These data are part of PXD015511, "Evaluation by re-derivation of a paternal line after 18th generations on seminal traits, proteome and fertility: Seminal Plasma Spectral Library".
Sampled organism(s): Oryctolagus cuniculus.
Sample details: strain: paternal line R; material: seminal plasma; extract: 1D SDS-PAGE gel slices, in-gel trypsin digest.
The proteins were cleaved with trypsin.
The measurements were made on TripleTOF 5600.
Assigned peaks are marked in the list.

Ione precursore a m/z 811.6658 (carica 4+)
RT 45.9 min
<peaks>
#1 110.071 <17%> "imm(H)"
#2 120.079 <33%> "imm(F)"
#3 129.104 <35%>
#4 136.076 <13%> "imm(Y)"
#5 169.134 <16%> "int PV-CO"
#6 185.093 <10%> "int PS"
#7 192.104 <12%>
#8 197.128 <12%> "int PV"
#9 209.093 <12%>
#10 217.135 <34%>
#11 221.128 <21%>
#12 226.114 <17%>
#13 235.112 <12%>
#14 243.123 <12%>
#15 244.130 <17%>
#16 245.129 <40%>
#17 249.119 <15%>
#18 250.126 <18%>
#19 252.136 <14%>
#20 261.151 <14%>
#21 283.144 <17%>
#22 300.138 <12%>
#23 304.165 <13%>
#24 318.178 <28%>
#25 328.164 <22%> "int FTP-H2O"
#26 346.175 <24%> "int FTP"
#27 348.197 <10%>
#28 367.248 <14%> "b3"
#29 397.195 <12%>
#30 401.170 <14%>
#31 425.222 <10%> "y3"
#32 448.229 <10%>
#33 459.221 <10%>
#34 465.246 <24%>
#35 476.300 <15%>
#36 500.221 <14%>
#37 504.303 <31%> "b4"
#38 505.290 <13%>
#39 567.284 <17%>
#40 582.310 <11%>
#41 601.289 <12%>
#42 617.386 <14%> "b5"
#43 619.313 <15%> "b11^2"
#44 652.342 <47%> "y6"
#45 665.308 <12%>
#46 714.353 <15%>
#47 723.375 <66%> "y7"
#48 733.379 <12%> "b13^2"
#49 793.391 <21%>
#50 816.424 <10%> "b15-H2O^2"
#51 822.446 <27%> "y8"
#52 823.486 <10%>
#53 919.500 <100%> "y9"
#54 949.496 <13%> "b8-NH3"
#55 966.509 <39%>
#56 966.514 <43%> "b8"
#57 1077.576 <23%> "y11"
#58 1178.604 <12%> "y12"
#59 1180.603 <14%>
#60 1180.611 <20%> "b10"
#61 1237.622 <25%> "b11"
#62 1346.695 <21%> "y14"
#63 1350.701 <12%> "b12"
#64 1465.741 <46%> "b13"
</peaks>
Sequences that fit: {"RPIHLSFDVDGLDPSFTPATGTPVAGGLSYR": 0.99}
Calculated mass: 3242.6360 Da | Precursor error: -0.6 ppm | Bond coverage: 16 of 30 | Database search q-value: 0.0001 | Taxon: Oryctolagus cuniculus | Observed mass: 3242.634 Da | Order not fixed by the main ion series: R1-I3, S6-D8, V9-D10, P14-T17, P18-A19, G21-T22, G26-L28, S29-R31